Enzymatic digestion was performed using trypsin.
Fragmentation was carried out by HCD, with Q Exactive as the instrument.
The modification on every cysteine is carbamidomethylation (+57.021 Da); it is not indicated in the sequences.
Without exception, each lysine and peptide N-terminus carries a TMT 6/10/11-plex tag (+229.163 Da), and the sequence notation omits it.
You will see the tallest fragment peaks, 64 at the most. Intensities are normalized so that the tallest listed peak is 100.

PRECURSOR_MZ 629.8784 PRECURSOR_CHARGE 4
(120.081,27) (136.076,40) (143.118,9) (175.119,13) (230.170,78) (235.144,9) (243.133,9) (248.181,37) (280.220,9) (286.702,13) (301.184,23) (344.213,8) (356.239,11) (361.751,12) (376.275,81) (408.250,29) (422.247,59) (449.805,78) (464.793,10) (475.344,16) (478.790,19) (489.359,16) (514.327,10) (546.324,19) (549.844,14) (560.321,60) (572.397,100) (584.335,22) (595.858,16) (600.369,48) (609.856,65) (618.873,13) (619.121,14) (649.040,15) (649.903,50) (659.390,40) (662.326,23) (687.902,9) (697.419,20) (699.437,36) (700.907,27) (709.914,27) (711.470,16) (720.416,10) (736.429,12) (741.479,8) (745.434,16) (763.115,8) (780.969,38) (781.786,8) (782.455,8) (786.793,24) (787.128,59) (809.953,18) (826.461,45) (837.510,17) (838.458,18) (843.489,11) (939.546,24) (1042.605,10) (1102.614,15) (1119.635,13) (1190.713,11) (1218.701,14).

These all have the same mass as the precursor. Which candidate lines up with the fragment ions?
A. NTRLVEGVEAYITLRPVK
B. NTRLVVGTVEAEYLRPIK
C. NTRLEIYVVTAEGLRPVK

Best fit: C

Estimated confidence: very high
Labelled peaks:
376.28  y1
475.34  y2
572.40  y3
286.70  y3 2+
449.81  y6 2+
514.33  y7 2+
549.84  y8 2+
600.37  y9 2+
649.90  y10 2+
699.44  y11 2+
780.97  y12 2+
837.51  y13 2+
344.21  b1
301.18  b3 2+
843.49  b5
422.25  b5 2+
478.79  b6 2+
1119.64  b7
560.32  b7 2+
1218.70  b8
609.86  b8 2+
659.39  b9 2+
709.91  b10 2+
745.43  b11 2+
809.95  b12 2+
838.46  b13 2+
649.04  b15 3+
711.47  y4-NH3
356.24  y4-NH3 2+
584.34  b3-NH3
697.42  b4-NH3
826.46  b5-NH3
939.55  b6-NH3
1102.61  b7-NH3
700.91  b10-H2O 2+
736.43  b11-H2O 2+
1190.71  a8
243.13  internal LE
136.08  immonium Y
230.17  whole tag